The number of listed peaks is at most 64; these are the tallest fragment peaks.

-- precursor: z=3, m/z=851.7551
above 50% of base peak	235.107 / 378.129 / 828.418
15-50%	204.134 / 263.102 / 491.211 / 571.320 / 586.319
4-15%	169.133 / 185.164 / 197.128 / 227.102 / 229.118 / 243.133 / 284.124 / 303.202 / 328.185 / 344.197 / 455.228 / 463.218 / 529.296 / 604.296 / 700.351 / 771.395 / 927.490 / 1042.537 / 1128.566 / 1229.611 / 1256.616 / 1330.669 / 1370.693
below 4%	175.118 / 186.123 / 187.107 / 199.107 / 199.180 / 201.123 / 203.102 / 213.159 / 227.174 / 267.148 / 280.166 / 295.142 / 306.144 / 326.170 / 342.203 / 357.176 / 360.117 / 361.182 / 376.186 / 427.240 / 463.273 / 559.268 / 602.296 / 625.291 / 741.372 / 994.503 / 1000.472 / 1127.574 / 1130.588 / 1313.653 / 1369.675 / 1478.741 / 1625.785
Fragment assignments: 204.134 -> y2 +GK; 303.202 -> y3 +V; 529.296 -> y5 +PE; 586.319 -> y6 +G; 771.395 -> y8 +GQ; 828.418 -> y9 +G; 927.490 -> y10 +V; 1128.566 -> y12 +SN; 1229.611 -> y13 +T; 263.102 -> b2 +DF; 378.129 -> b3 +D; 491.211 -> b4 +L; 604.296 -> b5 +I; 186.123 -> y2-H2O; 187.107 -> y2-NH3; 360.117 -> b3-H2O; 235.107 -> a2; 463.218 -> a4; 169.133 -> internal PV-CO; 197.128 -> internal PV; 199.107 -> internal EP-CO; 199.180 -> internal LI-CO; 201.123 -> internal DL-CO; 203.102 -> internal TT; 227.102 -> internal EP; 227.174 -> internal LI; 229.118 -> internal DL; 243.133 -> internal IE; 267.148 -> internal FF-CO; 284.124 -> internal GPE; 295.142 -> internal FF; 326.170 -> internal EPV; 342.203 -> internal DLI; 344.197 -> internal PVF; 376.186 -> internal FDL
Peptide call: DFDLIEPVFFTTSNVGGQGPEVGK
Match confidence: 0.99
Modifications: none | Explained intensity: 78% | Bond coverage: 13 of 23 | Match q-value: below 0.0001 | Species: Pseudomonas aeruginosa | Observed mass: 2552.243 Da

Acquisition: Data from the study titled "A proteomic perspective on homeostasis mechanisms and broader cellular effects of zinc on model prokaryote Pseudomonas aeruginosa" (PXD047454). Source species: Pseudomonas aeruginosa PAO1. Experimental condition: material: cells; medium: M9 minimal medium; time: 16 h (mid-log phase). Protease for the digest: trypsin. MS/MS acquired on Q Exactive.